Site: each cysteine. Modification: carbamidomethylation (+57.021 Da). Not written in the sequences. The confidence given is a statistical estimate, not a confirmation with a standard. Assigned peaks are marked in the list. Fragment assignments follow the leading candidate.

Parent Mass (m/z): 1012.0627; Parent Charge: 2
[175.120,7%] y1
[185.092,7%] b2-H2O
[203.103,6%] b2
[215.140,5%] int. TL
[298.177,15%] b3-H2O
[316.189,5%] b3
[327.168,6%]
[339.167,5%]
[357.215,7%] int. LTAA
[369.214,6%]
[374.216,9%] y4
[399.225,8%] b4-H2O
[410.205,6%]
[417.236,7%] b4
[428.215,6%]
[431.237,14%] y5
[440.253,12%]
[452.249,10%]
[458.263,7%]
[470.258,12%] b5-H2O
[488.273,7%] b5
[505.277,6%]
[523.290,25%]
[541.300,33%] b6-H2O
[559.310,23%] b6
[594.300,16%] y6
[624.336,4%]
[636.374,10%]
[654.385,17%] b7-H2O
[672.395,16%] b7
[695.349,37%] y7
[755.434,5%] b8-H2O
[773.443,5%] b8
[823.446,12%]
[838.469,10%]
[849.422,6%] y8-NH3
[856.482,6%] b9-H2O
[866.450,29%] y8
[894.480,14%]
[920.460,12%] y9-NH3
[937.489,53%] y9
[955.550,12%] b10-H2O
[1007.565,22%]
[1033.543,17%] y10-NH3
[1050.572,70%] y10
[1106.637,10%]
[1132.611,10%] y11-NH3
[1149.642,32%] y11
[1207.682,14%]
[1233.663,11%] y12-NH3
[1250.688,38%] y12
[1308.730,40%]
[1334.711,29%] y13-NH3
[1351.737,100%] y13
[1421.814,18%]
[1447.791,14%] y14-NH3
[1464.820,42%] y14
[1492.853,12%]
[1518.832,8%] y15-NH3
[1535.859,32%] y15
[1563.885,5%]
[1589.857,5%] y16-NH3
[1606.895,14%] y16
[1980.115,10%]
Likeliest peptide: TTLTAAITTVLAK[Carbamyl]TYGGAAR, probability 90%
Modified residues: carbamylation on K13; Chemical formula: C88H151N25O29; Intensity explained: 75%; Cleavages seen: 16 of 19; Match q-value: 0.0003; Order taken from the database: G17-A19

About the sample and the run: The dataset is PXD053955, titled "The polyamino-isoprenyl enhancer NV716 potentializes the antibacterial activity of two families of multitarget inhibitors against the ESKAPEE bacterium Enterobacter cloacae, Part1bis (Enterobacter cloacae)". This one is from Enterobacter cloacae. The sample: strain: ATCC 23355; material: cell lysate; extract: streptavidin enrichment of click-labelled proteins. The protease here was trypsin. Source instrument: Q Exactive Plus. The peak lists were processed by MaxQuant, which moves fragments of known charge to their 1+ m/z.